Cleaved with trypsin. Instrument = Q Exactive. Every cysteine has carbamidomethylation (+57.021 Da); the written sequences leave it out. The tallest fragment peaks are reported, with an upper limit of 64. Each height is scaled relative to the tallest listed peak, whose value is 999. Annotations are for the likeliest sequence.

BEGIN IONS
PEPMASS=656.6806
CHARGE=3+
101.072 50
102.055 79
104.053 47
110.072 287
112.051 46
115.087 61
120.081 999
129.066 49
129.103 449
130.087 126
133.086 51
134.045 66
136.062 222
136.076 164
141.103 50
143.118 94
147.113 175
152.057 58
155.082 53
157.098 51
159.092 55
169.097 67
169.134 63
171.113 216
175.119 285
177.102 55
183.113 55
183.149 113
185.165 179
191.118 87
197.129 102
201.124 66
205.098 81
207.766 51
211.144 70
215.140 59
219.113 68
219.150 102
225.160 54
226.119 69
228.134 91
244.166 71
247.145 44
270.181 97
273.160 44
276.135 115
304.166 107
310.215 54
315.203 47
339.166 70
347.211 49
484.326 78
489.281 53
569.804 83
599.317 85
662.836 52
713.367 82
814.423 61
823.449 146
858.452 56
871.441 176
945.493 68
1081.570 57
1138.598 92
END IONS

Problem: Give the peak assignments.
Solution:
  175.119 y1
  489.281 y4
  713.367 y6
  814.423 y7
  871.441 y8
  1081.570 y10
  1138.598 y11
  569.804 y11²⁺
  662.836 y13²⁺
  171.113 b2
  270.181 b3
  143.118 a2
  228.134 int. GVA
  276.135 int. AGF
  304.166 int. GFV
  110.072 immonium H
  120.081 immonium F

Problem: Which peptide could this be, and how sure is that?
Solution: {"IGVAGFVADGPLGTSHSNLR": "very strong, 99%"}